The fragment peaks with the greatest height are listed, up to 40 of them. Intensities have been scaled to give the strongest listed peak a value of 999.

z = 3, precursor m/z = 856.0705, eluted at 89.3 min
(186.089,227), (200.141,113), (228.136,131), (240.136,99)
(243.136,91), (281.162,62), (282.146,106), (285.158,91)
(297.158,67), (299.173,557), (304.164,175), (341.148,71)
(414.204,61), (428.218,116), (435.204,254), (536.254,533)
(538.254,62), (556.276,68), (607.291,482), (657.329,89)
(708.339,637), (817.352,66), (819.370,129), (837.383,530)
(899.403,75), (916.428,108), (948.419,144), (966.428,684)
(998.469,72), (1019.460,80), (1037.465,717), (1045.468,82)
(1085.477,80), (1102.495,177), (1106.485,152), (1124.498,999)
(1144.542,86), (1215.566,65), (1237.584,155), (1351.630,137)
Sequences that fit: {"NAIEQTC[+57.0215]VEGLNLSAEETATMER": 0.99}
Molecular formula: C103H172N30O42S2
Error: +8.2 ppm
Cleavages seen: 20 of 22
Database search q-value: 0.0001
Protein match: Putative conserved plasma membrane protein (A0A4D5RN48)
Residues: 65-87
Protein's organism: Ixodes scapularis
Order not shown by the fragments: N1-A2, E22-R23
Annotated peaks: 1124.498: y10, 1037.465: y9, 966.428: y8, 708.339: y6, 299.173: b3, 536.254: y4, 837.383: y7, 607.291: y5, 435.204: y3, 186.089: b2, 1102.495: b10, 304.164: y2, 1237.584: y11, 1106.485: y10-H2O, 948.419: y8-H2O, 1351.630: y12, 228.136: internal-LN, 819.370: y7-H2O, 428.218: b4, 200.141: internal-LN-CO, 916.428: b8, 282.146: b3-NH3, 285.158: internal-GLN, 243.136: internal-IE, 657.329: b6, 1045.468: b9, 1019.460: y9-H2O, 899.403: b8-NH3, 556.276: b5, 817.352: b7, 1215.566: b11, 281.162: b3-H2O, 414.204: internal-EGLN

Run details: The study's record names Ixodes scapularis and Oryctolagus cuniculus. The sample: extract: urea protein extract, trypsin digest. Peptides were generated by digestion with trypsin. Acquisition instrument: Q Exactive HF.